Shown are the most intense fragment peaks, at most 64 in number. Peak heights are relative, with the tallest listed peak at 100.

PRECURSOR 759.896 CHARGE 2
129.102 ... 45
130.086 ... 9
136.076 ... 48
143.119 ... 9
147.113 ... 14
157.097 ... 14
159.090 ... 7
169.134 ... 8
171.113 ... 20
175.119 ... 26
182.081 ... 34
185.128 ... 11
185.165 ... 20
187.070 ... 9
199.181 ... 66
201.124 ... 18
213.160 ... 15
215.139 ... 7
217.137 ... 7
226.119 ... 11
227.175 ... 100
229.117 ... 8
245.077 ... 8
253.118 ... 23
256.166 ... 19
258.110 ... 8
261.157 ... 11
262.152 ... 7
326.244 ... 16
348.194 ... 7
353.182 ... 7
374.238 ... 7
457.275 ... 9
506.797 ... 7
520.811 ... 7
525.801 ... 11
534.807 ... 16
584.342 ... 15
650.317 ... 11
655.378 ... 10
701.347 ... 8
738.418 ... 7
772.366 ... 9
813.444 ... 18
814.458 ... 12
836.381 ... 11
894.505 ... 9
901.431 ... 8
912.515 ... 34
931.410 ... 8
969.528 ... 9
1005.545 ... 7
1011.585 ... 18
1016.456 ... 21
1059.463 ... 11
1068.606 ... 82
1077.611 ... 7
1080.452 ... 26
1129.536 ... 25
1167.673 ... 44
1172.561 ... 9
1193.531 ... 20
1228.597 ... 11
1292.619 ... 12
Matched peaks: 129.102: y(1)-18; 130.086: y(1)-17; 147.113: y(1); 199.181: a(2); 227.175: b(2); 261.157: y(2); 326.244: b(3); 374.238: y(3); 457.275: y(4)-64; 650.317: y(5); 701.347: y(6)-64; 836.381: y(7); 901.431: y(8)-64; 1016.456: y(9)-64; 1080.452: y(9); 1129.536: y(10)-64; 1193.531: y(10); 1228.597: y(11)-64
Possible identities: {"LLVLDEADEM[+15.9949]LNK": 0.90}
Mods: oxidation on M10
Backbone bonds with an ion: 8 of 12
Residues the ladder does not order: D5-E6, A7-D8, E9-M10

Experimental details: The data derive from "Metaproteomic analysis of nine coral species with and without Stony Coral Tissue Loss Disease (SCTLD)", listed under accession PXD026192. Recorded for this sample: organism: Pseudodiploria strigosa; material: coral nubbin (tissue with skeleton). Proteolysis: trypsin. Instrument: Orbitrap Fusion Lumos.